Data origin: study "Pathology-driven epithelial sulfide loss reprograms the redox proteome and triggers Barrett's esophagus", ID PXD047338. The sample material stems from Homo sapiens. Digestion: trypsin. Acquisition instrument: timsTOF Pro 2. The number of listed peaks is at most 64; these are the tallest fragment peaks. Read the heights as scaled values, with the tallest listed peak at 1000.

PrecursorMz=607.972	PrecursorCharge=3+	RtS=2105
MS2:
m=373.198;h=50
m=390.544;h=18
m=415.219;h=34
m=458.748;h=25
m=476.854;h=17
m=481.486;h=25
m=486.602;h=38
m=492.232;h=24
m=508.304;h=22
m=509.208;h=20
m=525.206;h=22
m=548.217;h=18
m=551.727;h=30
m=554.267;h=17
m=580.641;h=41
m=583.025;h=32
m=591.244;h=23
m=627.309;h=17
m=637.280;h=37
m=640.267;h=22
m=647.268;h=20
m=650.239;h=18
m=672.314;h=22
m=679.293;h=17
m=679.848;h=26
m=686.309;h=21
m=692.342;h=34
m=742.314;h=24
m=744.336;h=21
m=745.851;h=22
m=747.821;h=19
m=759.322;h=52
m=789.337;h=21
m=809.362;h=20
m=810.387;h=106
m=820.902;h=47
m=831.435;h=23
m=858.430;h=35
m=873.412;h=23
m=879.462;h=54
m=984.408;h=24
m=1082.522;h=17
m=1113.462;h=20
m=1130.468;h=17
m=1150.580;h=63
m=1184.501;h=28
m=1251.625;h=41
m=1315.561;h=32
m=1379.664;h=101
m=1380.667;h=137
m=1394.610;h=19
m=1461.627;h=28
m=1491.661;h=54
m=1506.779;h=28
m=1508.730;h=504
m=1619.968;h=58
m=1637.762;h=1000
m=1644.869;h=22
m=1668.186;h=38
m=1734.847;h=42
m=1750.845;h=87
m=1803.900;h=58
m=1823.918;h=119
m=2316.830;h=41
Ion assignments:
508.30 → y4
879.46 → y8
1150.58 → y10
1251.63 → y11
1380.67 → y12
1508.73 → y13
1637.76 → y14
1750.85 → y15
672.31 → b6
745.85 → y13-18^2
810.39 → y14-18^2
Top candidate: ALEQETRDGGQEYVVK [0.99]
Chemical formula: C77H124N22O29
Intensity explained: 55%
From protein: Periplakin (PPL, O60437)
Residues: 980-995
Organism: Homo sapiens
Order not fixed by the main ion series: R7-D8, G9-E12, Y13-K16